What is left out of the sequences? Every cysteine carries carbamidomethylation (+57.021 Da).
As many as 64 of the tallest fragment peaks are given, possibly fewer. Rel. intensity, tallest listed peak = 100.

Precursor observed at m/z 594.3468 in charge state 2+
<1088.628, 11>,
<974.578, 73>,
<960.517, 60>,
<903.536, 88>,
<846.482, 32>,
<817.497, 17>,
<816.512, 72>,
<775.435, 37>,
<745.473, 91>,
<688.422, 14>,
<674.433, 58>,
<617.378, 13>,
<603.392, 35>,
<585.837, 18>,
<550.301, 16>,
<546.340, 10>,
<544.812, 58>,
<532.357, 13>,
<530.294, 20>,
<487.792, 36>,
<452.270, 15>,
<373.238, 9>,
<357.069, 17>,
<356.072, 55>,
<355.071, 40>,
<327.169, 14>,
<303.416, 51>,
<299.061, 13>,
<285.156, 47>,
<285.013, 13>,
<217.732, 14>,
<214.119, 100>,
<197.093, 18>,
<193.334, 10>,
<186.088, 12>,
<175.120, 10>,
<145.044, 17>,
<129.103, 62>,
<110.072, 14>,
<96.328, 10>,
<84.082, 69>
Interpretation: VNASAAAATKRK (prob. 99%)
Formula: C49H90N18O16 | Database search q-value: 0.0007 | Measured neutral mass: 1186.679 Da | Order not shown by the fragments: T9-K12
Peak identities:
84.082: imm. K-NH3
129.103: y1-H2O
186.088: NA internal
197.093: b2-NH3
214.119: b2
285.156: b3
373.238: y7(2+)
452.270: y9(2+)
487.792: y10(2+)
532.357: y4
544.812: y11(2+)
585.837: parent-NH3(2+)
603.392: y5
674.433: y6
745.473: y7
816.512: y8
903.536: y9
974.578: y10
1088.628: y11

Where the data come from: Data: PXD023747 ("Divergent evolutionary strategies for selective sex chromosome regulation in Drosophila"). The specimen is from Drosophila virilis. Protease: trypsin. Peptides were fragmented with HCD and the spectra were recorded on Q Exactive HF.